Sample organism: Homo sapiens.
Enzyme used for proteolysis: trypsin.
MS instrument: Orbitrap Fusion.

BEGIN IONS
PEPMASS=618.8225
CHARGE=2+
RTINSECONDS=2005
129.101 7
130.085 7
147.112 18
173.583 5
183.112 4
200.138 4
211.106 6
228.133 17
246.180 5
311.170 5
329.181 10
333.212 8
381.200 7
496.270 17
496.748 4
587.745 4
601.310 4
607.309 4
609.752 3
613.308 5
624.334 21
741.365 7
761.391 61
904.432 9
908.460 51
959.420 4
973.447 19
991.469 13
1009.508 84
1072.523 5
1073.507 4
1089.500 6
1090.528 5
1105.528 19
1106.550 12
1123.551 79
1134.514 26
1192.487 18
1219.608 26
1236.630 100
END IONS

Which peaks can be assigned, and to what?
147.11 y1 +K | 246.18 y2 +V | 333.21 y3 +S | 496.27 y4 +Y | 624.33 y5 +Q | 761.39 y6 +H | 381.20 y6(2+) | 908.46 y7 +F | 1009.51 y8 +T | 1123.55 y9 +N | 228.13 b2 +IN | 329.18 b3 +T | 613.31 b5 +FH | 741.37 b6 +Q | 904.43 b7 +Y | 991.47 b8 +S | 1090.53 b9 +V | 129.10 y1-H2O | 130.09 y1-NH3 | 607.31 y5-NH3 | 496.75 y8-NH3(2+) | 211.11 b2-NH3 | 311.17 b3-H2O | 973.45 b8-H2O | 1072.52 b9-H2O | 1073.51 b9-NH3 | 200.14 a2 | 1236.63 parent

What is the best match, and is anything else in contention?
INTFHQYSVK
Certainty: 99%
Other possibilities: nothing close

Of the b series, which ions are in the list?
b2, b3, b5, b6, b7, b8 and b9.

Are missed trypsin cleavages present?
No, none.

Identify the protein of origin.
Protein S100-A9 (S100A9, P06702), residues 16 to 25.

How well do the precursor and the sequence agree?
Error in ppm: +0.5 (calculated m/z 618.8222).